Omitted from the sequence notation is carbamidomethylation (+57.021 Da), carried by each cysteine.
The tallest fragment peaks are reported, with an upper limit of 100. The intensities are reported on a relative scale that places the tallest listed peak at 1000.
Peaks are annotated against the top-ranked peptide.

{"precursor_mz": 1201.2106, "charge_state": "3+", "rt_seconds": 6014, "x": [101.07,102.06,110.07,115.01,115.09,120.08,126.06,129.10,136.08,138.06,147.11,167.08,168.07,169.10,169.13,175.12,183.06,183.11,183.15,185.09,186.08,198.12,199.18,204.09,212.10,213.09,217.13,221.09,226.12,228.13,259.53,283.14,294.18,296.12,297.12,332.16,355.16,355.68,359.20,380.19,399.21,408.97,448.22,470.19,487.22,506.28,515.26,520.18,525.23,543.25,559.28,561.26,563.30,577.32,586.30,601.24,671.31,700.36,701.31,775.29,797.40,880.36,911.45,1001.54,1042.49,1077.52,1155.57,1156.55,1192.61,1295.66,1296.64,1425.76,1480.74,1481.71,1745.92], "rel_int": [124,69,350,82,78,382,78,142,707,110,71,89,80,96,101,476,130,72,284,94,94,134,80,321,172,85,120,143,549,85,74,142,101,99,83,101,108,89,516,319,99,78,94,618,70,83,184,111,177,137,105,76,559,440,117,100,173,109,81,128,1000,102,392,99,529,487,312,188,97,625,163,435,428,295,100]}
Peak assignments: 101.07: immonium Q, 102.06: immonium E, 110.07: immonium H, 120.08: immonium F, 175.12: y1, 332.16: int FPS, 355.16: int PQE, 359.20: y3, 399.21: y7^2, 470.19: int PQED, 506.28: y4, 563.30: y5, 700.36: y6, 797.40: y7, 911.45: y8, 1042.49: y9, 1155.57: y10, 1480.74: y13
Plausible peptides:
* (+42.01)-CGLIVPQEDMPFCDSGICPDIIMNPHGFPSR (confidence 0.90)
PTMs: acetylation on the N-terminus | Error: +3.6 ppm | Share of listed intensity explained: 40% | Bond coverage: 10 of 30 | Protein: DNA-directed RNA polymerase III subunit RPC2 (POLR3B, Q9NW08) | Organism: Homo sapiens

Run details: Sample origin: Homo sapiens. Sample details: material: kidney tissue; method: LC-MS/MS, Q Exactive HF. For these spectra the fragmentation method was HCD.